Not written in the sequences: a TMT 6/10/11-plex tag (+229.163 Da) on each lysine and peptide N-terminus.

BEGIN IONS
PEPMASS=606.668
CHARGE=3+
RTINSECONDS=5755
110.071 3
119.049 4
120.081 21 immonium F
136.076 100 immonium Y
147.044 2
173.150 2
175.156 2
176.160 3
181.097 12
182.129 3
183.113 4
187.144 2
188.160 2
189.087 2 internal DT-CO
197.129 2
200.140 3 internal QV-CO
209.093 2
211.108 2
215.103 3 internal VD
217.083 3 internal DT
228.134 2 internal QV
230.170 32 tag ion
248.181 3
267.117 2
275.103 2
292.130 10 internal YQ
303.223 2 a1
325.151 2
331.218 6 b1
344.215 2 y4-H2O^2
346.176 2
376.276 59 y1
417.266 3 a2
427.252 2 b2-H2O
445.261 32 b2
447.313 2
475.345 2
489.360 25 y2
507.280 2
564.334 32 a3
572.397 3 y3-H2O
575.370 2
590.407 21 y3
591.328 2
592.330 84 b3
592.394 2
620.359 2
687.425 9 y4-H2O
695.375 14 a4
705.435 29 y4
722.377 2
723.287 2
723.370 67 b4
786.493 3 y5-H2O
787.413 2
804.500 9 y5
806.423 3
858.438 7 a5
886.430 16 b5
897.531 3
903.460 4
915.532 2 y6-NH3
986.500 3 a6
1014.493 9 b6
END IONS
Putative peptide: TNFMYQVDTLK
How sure: confident
Modifications: only the fixed ones
Elemental formula: C77[13C]8H134N16[15N]2O23S
Calculated mass: 1816.9799 Da
Source protein: Leucine-rich repeat flightless-interacting protein 1 (LRRFIP1, Q32MZ4)
Location: 186-196
Measured neutral mass: 1816.982 Da

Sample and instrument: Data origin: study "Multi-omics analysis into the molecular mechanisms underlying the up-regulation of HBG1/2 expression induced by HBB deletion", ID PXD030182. Sample species: Homo sapiens. FASP trypsin digestion, 6-plex TMT labelling, HPLC peptide fractionation, TiO2 phosphopeptide enrichment; nano-LC (EASY-nLC 1000) C18 gradient with formic acid/acetonitrile, Orbitrap Exploris 480, DDA top-15 HCD. Recorded for this sample: strain: HUDEP2; material: cells; mixed conditions: wild type and HBB knockout. Cleaved with trypsin. Peptides were fragmented with HCD.